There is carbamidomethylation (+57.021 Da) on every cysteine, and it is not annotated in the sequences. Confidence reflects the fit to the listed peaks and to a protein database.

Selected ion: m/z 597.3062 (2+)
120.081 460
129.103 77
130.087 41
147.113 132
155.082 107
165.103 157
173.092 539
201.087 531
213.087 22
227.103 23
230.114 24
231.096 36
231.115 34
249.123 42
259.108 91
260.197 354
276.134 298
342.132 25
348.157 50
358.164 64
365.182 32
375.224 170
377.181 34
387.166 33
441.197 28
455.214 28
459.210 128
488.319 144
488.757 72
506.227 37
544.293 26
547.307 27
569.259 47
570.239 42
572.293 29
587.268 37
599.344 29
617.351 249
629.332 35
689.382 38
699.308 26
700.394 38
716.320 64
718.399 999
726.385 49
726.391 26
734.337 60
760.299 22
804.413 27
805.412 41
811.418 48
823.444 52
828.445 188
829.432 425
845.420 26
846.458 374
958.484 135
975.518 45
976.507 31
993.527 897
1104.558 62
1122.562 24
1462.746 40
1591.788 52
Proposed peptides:
#1 AEFQTELDLK, 0.99
Mods: none
Formula: C53H84N12O19
Explained intensity: 79%
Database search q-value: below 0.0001
Peak identities: y1 +K = 147.113 | y2 +L = 260.197 | y3 +D = 375.224 | y5 +EL = 617.351 | y6 +T = 718.399 | y7 +Q = 846.458 | y8 +F = 993.527 | y9 +E = 1122.562 | b2 +AE = 201.087 | b3 +F = 348.157 | y1-18 = 129.103 | y1-17 = 130.087 | y5-18 = 599.344 | y6-18 = 700.394 | y7-18 = 828.445 | y7-17 = 829.432 | y8-18 = 975.518 | y8-17 = 976.507 | y8-17^2 = 488.757 | y9-18 = 1104.558 | a2 = 173.092 | internal TE-18 = 213.087 | internal QT = 230.114 | internal TE = 231.096 | internal FQ = 276.134 | internal ELD = 358.164 | internal FQT = 377.181 | internal TELD = 459.210 | internal EFQT = 506.227 | Imm-F = 120.081

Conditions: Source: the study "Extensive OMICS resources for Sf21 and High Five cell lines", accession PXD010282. Species listed for the study: Spodoptera frugiperda and Trichoplusia ni. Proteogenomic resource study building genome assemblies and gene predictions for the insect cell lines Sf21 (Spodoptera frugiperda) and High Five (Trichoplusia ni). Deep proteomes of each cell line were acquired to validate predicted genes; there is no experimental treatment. Sample details: strain: High Five; material: cells; extract: tryptic peptides, high pH reversed-phase prefractionated; method: MaxQuant Andromeda peak list, HCD FTMS. Proteolysis: trypsin. Where isotope peaks gave a fragment's charge, it was converted to its singly charged m/z.